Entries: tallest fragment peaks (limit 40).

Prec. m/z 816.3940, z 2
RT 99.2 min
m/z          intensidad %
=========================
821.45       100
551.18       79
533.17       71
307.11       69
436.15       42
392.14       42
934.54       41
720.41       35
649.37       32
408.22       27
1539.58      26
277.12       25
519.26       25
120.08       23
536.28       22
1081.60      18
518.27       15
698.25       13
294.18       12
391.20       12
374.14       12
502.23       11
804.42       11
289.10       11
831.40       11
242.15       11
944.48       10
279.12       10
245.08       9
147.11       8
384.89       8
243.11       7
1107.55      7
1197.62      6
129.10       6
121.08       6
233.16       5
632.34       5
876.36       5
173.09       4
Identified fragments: 821.45 -> y7, 551.18 -> b4, 533.17 -> b4-18, 307.11 -> b2, 436.15 -> b3, 392.14 -> internal-FED, 934.54 -> y8, 720.41 -> y6, 649.37 -> y5, 408.22 -> y3, 277.12 -> internal-FE, 519.26 -> y4-17, 536.28 -> y4, 1081.60 -> y9, 518.27 -> y4-18, 698.25 -> b5, 294.18 -> y2, 391.20 -> y3-17, 374.14 -> internal-FED-18, 804.42 -> y7-17, 289.10 -> b2-18, 242.15 -> internal-LQ, 279.12 -> a2, 245.08 -> internal-ED, 147.11 -> y1, 243.11 -> internal-QN, 129.10 -> y1-18, 632.34 -> y5-17, 173.09 -> internal-TA
Ranking:
- (fo)-MFEDFITALQNFK, 90%
Modifications: formylation on the N-terminus | Elemental formula: C76H110N16O22S | Theoretical neutral mass: 1630.7701 Da | Mass error: +2.0 ppm | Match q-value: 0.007 | Protein match: Efflux ABC transporter, permease protein (FUT82_12185, A0A0B7GX42) | Location: 1-13 | Residues the ladder does not order: M1-F2

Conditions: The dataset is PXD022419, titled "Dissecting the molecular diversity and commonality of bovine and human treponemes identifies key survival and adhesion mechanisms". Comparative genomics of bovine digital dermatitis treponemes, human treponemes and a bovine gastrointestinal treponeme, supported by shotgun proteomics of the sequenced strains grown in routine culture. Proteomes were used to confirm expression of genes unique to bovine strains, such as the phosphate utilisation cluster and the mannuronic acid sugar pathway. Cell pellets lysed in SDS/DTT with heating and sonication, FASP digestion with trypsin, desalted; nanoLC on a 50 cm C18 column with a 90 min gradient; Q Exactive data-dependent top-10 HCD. Proteolytic enzyme: trypsin. Instrument: Q Exactive.